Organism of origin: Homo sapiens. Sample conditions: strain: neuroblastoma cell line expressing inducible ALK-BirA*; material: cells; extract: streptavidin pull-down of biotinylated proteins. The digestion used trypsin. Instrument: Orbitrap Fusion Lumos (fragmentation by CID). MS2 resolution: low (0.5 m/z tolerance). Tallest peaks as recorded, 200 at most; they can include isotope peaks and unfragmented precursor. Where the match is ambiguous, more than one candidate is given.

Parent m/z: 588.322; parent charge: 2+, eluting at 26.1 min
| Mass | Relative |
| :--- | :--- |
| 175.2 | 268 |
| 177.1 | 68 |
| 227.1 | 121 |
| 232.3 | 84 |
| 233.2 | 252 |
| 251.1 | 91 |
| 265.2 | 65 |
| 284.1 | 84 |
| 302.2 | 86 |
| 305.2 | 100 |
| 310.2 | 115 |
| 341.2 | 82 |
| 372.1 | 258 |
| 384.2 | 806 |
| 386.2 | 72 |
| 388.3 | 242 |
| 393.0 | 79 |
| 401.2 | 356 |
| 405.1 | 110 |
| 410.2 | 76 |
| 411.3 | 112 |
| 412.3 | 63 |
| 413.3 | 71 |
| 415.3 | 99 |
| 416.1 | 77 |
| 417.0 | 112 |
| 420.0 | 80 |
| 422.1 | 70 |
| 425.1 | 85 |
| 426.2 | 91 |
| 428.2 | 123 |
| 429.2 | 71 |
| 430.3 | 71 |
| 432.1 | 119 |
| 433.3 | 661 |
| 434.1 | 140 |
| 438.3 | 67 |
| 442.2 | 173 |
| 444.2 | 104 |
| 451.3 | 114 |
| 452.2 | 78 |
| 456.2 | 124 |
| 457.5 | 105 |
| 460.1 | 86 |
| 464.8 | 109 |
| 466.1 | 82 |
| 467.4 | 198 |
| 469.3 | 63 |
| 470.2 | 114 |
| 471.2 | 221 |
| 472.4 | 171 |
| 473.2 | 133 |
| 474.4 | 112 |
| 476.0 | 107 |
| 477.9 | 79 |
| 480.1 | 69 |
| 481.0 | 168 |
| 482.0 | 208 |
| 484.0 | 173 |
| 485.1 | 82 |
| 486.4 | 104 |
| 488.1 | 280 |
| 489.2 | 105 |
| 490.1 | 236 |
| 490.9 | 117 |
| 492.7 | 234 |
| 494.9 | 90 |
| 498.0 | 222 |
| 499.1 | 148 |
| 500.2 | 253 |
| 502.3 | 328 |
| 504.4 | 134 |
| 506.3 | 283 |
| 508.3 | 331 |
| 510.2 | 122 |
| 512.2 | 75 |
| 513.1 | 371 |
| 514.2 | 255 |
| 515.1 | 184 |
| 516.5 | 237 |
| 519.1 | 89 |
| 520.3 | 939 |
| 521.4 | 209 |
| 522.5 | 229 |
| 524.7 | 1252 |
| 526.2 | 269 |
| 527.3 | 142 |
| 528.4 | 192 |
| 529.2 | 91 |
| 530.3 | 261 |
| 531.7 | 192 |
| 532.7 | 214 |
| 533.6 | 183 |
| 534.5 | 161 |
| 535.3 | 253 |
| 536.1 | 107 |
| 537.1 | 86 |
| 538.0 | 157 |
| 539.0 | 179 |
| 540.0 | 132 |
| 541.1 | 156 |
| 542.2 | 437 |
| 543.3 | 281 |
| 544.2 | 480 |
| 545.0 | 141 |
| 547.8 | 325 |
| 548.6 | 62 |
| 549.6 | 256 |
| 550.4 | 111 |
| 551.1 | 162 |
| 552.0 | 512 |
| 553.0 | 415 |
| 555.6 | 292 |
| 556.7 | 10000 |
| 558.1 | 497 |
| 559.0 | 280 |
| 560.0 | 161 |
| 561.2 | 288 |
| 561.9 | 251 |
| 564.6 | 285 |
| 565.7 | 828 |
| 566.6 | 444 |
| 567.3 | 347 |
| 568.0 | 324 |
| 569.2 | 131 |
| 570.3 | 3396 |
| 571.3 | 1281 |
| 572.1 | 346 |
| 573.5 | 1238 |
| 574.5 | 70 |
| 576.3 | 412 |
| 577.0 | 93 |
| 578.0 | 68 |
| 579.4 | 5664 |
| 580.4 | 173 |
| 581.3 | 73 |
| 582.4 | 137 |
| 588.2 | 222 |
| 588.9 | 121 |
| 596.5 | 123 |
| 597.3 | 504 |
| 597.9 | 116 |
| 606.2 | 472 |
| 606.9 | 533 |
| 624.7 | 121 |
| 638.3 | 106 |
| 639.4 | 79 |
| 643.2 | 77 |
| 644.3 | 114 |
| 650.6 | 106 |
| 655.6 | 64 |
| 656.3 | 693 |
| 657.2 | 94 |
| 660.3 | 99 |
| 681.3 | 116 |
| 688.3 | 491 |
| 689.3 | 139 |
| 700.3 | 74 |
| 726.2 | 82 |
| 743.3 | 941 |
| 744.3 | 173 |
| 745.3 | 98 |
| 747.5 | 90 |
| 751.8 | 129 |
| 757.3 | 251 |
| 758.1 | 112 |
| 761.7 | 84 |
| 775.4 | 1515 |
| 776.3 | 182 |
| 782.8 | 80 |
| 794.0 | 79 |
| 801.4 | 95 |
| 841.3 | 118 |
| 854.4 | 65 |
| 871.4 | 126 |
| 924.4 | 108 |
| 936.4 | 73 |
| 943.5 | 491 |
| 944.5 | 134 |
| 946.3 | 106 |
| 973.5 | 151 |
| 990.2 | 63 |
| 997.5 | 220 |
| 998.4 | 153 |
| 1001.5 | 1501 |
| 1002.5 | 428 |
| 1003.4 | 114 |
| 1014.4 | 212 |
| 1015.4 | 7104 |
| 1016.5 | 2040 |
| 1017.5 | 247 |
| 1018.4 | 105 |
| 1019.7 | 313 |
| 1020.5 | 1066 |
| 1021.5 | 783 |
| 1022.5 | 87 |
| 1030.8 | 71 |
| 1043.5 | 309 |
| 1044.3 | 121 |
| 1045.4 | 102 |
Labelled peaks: y1 = 175.2, y3 = 401.2, y6 = 656.3, y7 = 743.3, b1 = 433.3, b2 = 520.3, b4 = 688.3, b5 = 775.4, b7 = 1001.5, y3-NH3 = 384.2, y4-NH3 = 471.2, y5-NH3 = 542.2, b2-H2O = 502.3, b5-H2O = 757.3, parent-H2O 2+ = 579.4, b2 iso1 = 521.4, y6 iso1 = 657.2, b4 iso1 = 689.3, y7 iso1 = 744.3, b5 iso1 = 776.3, b7 iso1 = 1002.5
Assignment: (tmtpro)-QSPASPER
Confidence: 98%
Next best: none close
Modifications: a TMTpro tag on the N-terminus
Formula: C43[13C]7H83N13[15N]2O17
Matched intensity: 22%
Cleavages seen: 5 of 7
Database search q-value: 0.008
Protein match: Keratin, type I cytoskeletal 13 (KRT13, P13646)
Location: 143-150